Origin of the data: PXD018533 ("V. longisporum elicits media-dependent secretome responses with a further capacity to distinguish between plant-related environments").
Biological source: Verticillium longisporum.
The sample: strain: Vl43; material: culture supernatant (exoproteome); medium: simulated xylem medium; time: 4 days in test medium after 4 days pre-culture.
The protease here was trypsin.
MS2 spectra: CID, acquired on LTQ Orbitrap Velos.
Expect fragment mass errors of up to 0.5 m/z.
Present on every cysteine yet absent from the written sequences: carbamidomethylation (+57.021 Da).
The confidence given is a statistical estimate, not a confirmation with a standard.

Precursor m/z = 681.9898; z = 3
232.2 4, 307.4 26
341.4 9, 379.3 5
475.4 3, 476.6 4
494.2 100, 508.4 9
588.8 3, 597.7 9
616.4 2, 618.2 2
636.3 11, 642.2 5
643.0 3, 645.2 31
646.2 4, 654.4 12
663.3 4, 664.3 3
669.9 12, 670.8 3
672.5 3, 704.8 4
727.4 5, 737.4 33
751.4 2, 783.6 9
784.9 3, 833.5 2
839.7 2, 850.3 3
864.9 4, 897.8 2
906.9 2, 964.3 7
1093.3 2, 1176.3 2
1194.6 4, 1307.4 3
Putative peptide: MSLIM[Oxidation]SWVETITQEM[Oxidation]GR
Chance of being right: 0.55
Other contenders: M[Oxidation]SLIMSWVETITQEM[Oxidation]GR (confidence 0.35)
What each peak is, taking the likeliest candidate: 232.2 -> y2, 379.3 -> y3, 476.6 -> y8++, 508.4 -> y4, 588.8 -> b10-H2O++, 597.7 -> b10++, 618.2 -> y5-H2O, 636.3 -> y5, 645.2 -> b11-H2O++, 654.4 -> b11++, 704.8 -> b12++, 737.4 -> y6, 850.3 -> y7, 906.9 -> b15++, 964.3 -> b8, 1194.6 -> b10